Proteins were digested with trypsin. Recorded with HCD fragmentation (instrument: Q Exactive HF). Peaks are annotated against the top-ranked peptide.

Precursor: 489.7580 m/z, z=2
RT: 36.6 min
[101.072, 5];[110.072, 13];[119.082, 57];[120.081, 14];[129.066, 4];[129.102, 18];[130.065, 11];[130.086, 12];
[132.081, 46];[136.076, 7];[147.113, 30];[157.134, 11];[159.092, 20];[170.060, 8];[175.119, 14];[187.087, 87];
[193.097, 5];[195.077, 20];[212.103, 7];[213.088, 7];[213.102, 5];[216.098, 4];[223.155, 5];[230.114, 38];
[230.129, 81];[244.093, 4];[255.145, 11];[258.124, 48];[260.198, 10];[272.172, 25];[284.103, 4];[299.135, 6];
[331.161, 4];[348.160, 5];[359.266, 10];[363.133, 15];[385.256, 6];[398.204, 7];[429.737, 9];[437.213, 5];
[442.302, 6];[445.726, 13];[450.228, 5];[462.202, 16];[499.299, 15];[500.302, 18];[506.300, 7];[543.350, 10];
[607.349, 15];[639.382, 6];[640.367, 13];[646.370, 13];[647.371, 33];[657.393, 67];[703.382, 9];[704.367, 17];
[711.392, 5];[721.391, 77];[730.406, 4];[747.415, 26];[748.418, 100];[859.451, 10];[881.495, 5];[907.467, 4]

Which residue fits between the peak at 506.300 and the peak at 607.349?
The separation is 101.049, consistent with threonine (T) at residue mass 101.048.

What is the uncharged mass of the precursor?
The neutral mass is 977.501 Da, from (m/z − 1.00728) × 2.

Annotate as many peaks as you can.
- y1, 147.113
- y2, 260.198
- y3, 359.266
- y4, 506.300
- y5, 607.349
- y6, 721.391
- y7, 907.467
- b2, 258.124
- y1-H2O, 129.102
- y1-NH3, 130.086
- y4-CH4SO, 442.302
- y5-CH4SO, 543.350
- y6-CH4SO, 657.393
- y6-H2O, 703.382
- y6-NH3, 704.367
- y7-NH3^2+, 445.726
- a2, 230.129
- int(TM[Oxidation]V), 348.160
- int(NTM[Oxidation]), 363.133
- int(NTM[Oxidation]V), 462.202
- immonium W, 159.092

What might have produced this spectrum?
AWNTM[Oxidation]VLK, probability 99%
Further peaks fit a co-eluting peptide: TQTFNLPR, 2+, precursor 488.76. Ions: y1 175.119, b2 230.114, y2 272.172, b3 331.161, y3 385.256, y4 499.299, y5 646.370, y6 747.415